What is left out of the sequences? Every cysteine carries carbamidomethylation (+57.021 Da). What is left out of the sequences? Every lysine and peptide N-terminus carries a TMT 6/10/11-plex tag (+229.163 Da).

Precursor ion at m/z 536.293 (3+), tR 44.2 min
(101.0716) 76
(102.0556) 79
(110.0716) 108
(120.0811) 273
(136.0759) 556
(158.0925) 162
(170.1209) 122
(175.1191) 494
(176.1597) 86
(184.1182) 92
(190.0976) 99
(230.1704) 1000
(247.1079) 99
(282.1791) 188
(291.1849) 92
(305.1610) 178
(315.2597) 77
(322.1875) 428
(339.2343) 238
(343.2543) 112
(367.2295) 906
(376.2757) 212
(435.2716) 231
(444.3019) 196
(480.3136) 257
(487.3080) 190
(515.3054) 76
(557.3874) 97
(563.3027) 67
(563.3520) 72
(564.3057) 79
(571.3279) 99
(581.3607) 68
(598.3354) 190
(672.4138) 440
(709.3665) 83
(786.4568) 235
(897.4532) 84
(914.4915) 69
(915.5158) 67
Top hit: HLTEGNQYLFR
Posterior probability: 99%
Modifications: only the fixed ones
Formula: C70[13C]4H112N19[15N]O20
Matched intensity: 71%
Cleavages seen: 8 of 10
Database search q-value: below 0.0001
Protein: Titin (Ttn, A2ASS6)
Location: 19161-19171
Assignments: Q immonium at 101.0716; E immonium at 102.0556; H immonium at 110.0716; F immonium at 120.0811; Y immonium at 136.0759; y1-NH3 at 158.0925; y1 at 175.1191; b1^2+ at 184.1182; intact tag at 230.1704; b3-H2O^2+ at 282.1791; b3^2+ at 291.1849; y2-NH3 at 305.1610; y2 at 322.1875; a1 at 339.2343; b1 at 367.2295; y3 at 435.2716; b2 at 480.3136; b3-H2O at 563.3520; b3 at 581.3607; y4 at 598.3354; y5-NH3 at 709.3665; y7 at 897.4532

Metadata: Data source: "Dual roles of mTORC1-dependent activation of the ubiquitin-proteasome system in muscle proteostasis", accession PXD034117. Material from Mus musculus was analysed. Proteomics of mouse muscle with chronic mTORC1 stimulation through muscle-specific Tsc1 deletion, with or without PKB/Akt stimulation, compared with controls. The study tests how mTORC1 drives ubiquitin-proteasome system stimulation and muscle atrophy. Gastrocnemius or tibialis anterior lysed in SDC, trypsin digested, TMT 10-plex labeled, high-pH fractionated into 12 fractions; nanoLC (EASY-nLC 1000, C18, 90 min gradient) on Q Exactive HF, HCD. Sample details: material: skeletal muscle. The peptides result from digestion with trypsin. Mass spectrometer: Q Exactive HF.